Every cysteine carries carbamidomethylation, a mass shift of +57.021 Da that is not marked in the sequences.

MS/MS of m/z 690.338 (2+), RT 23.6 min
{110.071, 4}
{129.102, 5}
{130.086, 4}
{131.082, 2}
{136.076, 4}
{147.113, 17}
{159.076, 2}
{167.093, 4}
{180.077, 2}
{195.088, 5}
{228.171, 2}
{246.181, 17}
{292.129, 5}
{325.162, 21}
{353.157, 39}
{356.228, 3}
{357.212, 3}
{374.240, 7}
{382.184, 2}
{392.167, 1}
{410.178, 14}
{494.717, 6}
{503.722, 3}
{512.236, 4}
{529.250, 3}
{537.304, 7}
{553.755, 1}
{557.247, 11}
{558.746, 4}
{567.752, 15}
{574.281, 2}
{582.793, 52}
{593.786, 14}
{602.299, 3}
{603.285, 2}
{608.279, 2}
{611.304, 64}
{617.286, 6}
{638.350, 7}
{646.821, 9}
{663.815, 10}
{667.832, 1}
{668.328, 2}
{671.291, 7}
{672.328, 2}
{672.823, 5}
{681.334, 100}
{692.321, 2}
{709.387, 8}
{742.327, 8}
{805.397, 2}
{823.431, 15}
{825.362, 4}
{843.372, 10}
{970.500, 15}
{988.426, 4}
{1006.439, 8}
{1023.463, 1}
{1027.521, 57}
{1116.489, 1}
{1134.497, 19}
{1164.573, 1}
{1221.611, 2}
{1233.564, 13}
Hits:
* SAGHGFNATYQVK: firm
Modifications: none; Share of listed intensity explained: 93%; Residues the ladder does not order: none
Explained peaks: 147.113 y1 | 246.181 y2 | 374.240 y3 | 537.304 y4 | 638.350 y5 | 709.387 y6 | 823.431 y7 | 970.500 y8 | 1027.521 y9 | 1164.573 y10 | 582.793 y10 2+ | 1221.611 y11 | 611.304 y11 2+ | 646.821 y12 2+ | 159.076 b2 | 353.157 b4 | 410.178 b5 | 557.247 b6 | 671.291 b7 | 742.327 b8 | 843.372 b9 | 1006.439 b10 | 503.722 b10 2+ | 1134.497 b11 | 567.752 b11 2+ | 1233.564 b12 | 617.286 b12 2+ | 129.102 y1-H2O | 130.086 y1-NH3 | 228.171 y2-H2O | 356.228 y3-H2O | 357.212 y3-NH3 | 574.281 y10-NH3 2+ | 602.299 y11-H2O 2+ | 392.167 b5-H2O | 825.362 b9-H2O | 988.426 b10-H2O | 494.717 b10-H2O 2+ | 1116.489 b11-H2O | 558.746 b11-H2O 2+ | 608.279 b12-H2O 2+ | 131.082 a2 | 325.162 a4 | 382.184 a5 | 529.250 a6 | 681.334 prec-H2O 2+ | 167.093 int GH-CO | 195.088 int GH | 292.129 int YQ | 110.071 H immonium | 136.076 Y immonium

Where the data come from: Experimental condition: run type: standard. Ion dissociation was performed by HCD. Sample: chemically synthesised peptides.